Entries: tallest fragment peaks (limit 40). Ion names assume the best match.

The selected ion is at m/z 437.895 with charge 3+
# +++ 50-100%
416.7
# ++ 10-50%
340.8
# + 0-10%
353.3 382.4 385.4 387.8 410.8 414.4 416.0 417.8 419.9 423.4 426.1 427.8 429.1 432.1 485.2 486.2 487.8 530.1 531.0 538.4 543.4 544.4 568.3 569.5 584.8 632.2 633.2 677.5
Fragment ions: b4(2+) at 340.8, y5(2+) at 385.4, precursor-H2O(3+) at 432.1, y3 at 485.2, y3+i at 486.2, b3 at 543.4, b3+i at 544.4, y4 at 632.2, y4+i at 633.2
Suggested sequence: (tmt)-AIEHM(ox)FYR
P(correct): 0.99
Elemental formula: C57[13C]4H91N14[15N]O15S
Explained intensity: 23%
Bond coverage: 3 of 7
Protein's organism: Homo sapiens
Neutral mass: 1310.663 Da
Residues whose order the peaks leave open: A1-E3, F6-R8

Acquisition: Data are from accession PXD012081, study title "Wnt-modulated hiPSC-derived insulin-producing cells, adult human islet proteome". Sample: Homo sapiens. Experimental condition: run type: fraction series; material: hiPSC-derived pancreatic endocrine cells and adult pancreatic islets (mixed in TMT pool); extract: basic pH reversed-phase peptide fraction. Proteins were subjected to digestion with trypsin. Acquisition: CID on Orbitrap Fusion. MS2 resolution: low (0.5 m/z tolerance).